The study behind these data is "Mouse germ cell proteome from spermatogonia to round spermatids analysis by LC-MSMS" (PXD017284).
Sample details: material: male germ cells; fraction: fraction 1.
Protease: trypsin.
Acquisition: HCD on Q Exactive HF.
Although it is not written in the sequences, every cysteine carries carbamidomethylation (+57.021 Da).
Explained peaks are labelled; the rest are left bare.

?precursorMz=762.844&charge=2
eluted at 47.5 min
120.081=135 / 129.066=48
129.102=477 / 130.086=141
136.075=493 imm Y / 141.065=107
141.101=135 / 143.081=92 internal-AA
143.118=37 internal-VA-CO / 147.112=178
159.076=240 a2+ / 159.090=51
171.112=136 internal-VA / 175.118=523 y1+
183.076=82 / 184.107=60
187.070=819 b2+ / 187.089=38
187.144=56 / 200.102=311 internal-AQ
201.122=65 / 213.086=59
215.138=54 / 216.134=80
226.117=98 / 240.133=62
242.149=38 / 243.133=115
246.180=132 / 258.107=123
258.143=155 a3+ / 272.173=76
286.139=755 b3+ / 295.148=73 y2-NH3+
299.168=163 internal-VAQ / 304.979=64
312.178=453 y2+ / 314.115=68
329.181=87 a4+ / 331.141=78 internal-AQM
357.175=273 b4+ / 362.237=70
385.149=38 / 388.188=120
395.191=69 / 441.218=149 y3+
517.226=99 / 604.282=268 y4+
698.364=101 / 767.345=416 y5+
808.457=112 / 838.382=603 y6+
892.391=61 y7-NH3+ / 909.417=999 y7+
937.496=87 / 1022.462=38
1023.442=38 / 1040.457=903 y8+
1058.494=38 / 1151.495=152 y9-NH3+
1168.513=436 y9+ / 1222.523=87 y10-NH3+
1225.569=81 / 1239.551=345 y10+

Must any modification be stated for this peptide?
No, nothing to report.

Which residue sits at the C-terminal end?
Arginine (R)

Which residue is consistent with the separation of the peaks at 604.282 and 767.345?
Observed difference: 163.063. Matching residue: tyrosine (Y). Residue mass: 163.063.

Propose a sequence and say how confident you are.
GEVAQMAAYYEHR - 0.99

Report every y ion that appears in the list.
y1, y2, y3, y4, y5, y6, y7, y8, y9 and y10.

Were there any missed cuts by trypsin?
There are none.

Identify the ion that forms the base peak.
The signal at m/z 909.417 is annotated y7+: the last 7 residues (AAYYEHR), charge 1+.